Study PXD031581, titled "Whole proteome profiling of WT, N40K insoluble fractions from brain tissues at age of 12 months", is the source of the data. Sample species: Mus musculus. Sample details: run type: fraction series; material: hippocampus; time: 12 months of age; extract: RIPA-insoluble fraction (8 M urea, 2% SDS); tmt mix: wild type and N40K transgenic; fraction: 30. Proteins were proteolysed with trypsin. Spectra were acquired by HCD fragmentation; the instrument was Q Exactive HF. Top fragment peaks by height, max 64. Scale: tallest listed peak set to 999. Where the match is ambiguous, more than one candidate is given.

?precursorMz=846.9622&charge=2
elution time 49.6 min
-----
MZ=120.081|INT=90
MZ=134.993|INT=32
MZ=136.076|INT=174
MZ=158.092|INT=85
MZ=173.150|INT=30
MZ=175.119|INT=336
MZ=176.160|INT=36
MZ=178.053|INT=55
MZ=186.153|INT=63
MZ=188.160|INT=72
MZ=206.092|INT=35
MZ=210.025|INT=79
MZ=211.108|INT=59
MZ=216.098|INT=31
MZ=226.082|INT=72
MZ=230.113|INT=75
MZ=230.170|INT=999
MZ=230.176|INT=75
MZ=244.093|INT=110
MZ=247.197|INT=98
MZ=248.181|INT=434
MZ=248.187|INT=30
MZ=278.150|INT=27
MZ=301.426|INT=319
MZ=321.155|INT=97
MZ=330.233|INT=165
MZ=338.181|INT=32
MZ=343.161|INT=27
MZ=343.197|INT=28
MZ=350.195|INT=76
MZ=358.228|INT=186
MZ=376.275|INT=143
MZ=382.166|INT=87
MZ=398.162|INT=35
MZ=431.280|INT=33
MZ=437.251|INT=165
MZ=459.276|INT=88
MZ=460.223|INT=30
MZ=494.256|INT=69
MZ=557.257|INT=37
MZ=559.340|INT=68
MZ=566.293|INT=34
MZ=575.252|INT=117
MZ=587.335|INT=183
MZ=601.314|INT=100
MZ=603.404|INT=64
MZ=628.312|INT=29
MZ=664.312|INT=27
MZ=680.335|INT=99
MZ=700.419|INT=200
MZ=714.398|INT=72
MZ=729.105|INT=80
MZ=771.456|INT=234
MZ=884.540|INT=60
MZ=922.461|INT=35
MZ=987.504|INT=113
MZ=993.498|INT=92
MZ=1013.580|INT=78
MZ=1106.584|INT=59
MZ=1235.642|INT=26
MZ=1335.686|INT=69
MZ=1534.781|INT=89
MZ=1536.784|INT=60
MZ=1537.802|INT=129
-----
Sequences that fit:
* (+229.16)-QTQIALENEVYR | almost certain
Elemental formula: C71[13C]4H122N19[15N]O24
Theoretical neutral mass: 1691.9045 Da
Cleavages seen: 11 of 11
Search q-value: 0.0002
Protein: Centriole and centriolar satellite protein OFD1 (Ofd1, Q80Z25)
Taxon: Mus musculus
Precursor neutral mass: 1691.910 Da
Order not fixed by the main ion series: none
Fragment matches: 175.119 y1 | 338.181 y2 | 437.251 y3 | 566.293 y4 | 680.335 y5 | 922.461 y7 | 993.498 y8 | 1106.584 y9 | 1335.686 y11 | 358.228 b1 | 459.276 b2 | 587.335 b3 | 700.419 b4 | 771.456 b5 | 884.540 b6 | 1013.580 b7 | 158.092 y1-NH3 | 321.155 y2-NH3 | 330.233 a1 | 431.280 a2 | 559.340 a3 | 343.161 internal NEV | 343.197 internal TQI | 136.076 imm. Y | 230.170 cleaved tag